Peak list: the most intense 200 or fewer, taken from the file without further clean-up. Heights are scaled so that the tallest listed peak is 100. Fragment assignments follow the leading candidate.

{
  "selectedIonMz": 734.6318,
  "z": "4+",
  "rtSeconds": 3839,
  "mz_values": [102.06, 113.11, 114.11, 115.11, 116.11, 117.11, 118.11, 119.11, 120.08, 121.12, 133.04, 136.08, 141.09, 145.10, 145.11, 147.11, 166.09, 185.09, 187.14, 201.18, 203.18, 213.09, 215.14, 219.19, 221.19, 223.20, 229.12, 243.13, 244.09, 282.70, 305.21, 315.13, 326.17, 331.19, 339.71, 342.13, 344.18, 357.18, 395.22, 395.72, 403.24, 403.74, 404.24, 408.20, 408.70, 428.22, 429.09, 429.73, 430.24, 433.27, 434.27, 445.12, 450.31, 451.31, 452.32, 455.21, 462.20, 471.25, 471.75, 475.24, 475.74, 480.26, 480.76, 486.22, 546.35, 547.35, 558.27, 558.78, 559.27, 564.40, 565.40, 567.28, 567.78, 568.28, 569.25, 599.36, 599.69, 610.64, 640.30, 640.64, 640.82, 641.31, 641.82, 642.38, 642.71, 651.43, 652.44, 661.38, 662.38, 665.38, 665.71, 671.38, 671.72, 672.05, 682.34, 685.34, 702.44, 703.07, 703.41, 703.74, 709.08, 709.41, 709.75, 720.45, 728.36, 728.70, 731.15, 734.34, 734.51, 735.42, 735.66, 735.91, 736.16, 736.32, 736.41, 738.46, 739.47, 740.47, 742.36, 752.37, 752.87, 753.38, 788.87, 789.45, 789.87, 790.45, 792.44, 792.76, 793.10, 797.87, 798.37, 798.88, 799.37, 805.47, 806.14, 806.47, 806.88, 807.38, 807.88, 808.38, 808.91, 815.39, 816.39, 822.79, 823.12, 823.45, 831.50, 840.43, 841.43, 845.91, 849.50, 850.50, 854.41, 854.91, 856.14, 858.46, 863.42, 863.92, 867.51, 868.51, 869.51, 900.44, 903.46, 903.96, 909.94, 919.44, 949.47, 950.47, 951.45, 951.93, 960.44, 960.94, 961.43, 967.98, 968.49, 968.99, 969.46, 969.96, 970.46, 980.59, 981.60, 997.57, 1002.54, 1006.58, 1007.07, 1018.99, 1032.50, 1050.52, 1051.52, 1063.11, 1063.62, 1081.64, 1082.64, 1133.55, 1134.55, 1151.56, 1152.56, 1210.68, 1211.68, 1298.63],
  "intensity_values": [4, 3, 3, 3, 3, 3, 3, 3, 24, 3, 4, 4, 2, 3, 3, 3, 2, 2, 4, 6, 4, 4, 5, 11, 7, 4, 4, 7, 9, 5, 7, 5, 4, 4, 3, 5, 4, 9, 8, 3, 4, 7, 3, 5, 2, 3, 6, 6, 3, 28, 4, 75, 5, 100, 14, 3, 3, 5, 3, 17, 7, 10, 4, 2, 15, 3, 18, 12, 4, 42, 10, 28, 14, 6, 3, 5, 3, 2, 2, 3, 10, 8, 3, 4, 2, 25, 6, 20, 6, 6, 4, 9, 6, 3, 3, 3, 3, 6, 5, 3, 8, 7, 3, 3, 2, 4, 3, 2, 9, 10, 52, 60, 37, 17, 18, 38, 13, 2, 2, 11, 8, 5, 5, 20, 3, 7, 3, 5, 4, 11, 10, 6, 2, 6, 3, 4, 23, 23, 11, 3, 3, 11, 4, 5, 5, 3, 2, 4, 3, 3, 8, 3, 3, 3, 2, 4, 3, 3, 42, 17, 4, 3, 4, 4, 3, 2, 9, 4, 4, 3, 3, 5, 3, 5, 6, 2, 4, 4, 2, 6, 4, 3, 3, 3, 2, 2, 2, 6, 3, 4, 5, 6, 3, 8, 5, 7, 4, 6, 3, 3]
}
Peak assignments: 451.31 y1, 867.51 y5, 564.40 y2, 738.46 y4, 433.27 b1, 651.43 y3, 661.38 b3, 868.51 y5 iso1, 546.35 b2, 452.32 y1 iso1, 739.47 y4 iso1, 565.40 y2 iso1, 949.47 b5, 244.09 int. DQ, 357.18 int. LDQ, 849.50 y5-H2O, 1133.55 b7-H2O, 1151.56 b7, 305.21 cleaved tag, 243.13 int. EI, 980.59 y6, 1050.52 b6, 1081.64 y7, 652.44 y3 iso1, 662.38 b3 iso1, 1210.68 y8, 282.70 y2++, 1134.55 b7-H2O iso1, 215.14 int. TI, 315.13 int. ANE, 344.18 int. IET, 102.06 imm(E), 326.17 int. IET-H2O, 869.51 y5 iso2, 133.04 imm(C(cam)), 187.14 int. TI-CO, 950.47 b5 iso1, 229.12 int. LD, 434.27 b1 iso1, 981.60 y6 iso1, 1152.56 b7 iso1, 547.35 b2 iso1, 114.11 tag reporter, 117.11 tag reporter, 118.11 tag reporter, 1211.68 y8 iso1, 1082.64 y7 iso1, 428.22 int. ANEI, 462.20 int. FANE, 1298.63 b8, 115.11 tag reporter, 850.50 y5-H2O iso1, 720.45 y4-H2O, 116.11 tag reporter, 119.11 tag reporter, 113.11 tag reporter, 121.12 tag reporter, 1051.52 b6 iso1, 1032.50 b6-H2O, 486.22 int. NEIE, 740.47 y4 iso2
Candidates:
1. [+304.2054]-QLDQC[+57.0215]TTFANEIETIESSLK[+304.2054] (confidence 0.99)
Modifications: an iTRAQ 8-plex tag on the N-terminus, carbamidomethylation on C5 and an iTRAQ 8-plex tag on K20
Molecular formula: C112[13C]14H207N31[15N]2O44S
Theoretical neutral mass: 2934.5106 Da
Protein: Utrophin (Utrn, G3V7L1)
Stretches of unproven order: Q4-C5, A9-I12

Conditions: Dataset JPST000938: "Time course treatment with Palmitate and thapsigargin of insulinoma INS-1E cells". Sample species: Rattus rattus. Sample conditions: material: INS-1E insulinoma cells; strain: INS-1E. Cleavage enzyme: trypsin. Peptides were fragmented with HCD and the spectra were recorded on LTQ Orbitrap Velos.